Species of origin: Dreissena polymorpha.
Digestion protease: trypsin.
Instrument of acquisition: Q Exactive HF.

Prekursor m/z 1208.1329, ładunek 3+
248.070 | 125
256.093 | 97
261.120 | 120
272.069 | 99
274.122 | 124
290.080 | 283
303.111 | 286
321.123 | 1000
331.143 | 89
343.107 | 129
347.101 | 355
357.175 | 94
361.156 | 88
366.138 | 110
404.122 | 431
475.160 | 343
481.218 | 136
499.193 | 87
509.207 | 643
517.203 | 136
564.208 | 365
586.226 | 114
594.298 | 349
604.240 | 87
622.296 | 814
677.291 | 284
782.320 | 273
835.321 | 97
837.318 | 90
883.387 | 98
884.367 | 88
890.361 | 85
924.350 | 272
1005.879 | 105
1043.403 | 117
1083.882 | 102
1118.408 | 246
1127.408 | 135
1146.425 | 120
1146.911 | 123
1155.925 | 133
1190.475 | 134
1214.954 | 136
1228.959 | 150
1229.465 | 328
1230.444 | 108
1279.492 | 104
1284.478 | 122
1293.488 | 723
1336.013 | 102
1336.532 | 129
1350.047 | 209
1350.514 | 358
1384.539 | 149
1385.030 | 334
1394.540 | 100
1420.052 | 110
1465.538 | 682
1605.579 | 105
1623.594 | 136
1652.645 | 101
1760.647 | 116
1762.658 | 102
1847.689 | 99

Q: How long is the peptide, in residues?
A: 33 residues in total.

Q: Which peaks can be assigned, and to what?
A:
- 321.123: y3 +C(cam)AA
- 564.208: y6 +GGE
- 677.291: y7 +L
- 837.318: y8 +C(cam)
- 924.350: y9 +S
- 509.207: b5
- 622.296: b6 +L
- 782.320: b7 +C(cam)
- 883.387: b8 +T
- 1043.403: b9 +C(cam)
- 1190.475: b10 +F
- 1350.514: b11 +C(cam)
- 1465.538: b12 +D
- 1623.594: b14 +GT
- 1760.647: b15 +H
- 1847.689: b16 +S
- 1228.959: b22++
- 1293.488: b23++ +E
- 1350.047: b24++ +I
- 303.111: y3-H2O
- 1605.579: b14-H2O
- 1118.408: b20-NH3++
- 1146.425: b21-H2O++
- 1146.911: b21-NH3++
- 1284.478: b23-H2O++
- 1384.539: b25-H2O++
- 1385.030: b25-NH3++
- 481.218: a5
- 594.298: a6
- 248.070: int(SC(cam))
- 272.069: int(EC(cam)-H2O)
- 274.122: int(LC(cam))
- 290.080: int(EC(cam))
- 331.143: int(C(cam)LG)
- 347.101: int(GEC(cam))
- 357.175: int(LGGE)
- 361.156: int(ISC(cam))
- 404.122: int(GGEC(cam))
- 1229.465: b22++ iso1

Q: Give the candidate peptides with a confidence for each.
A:
1. GNAEHLC(cam)TC(cam)FC(cam)DGTHSC(cam)TGSGFEISC(cam)LGGEC(cam)AA [99%]

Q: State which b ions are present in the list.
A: b5, b6, b7, b8, b9, b10, b11, b12, b14, b15, b16, b22, b23 and b24.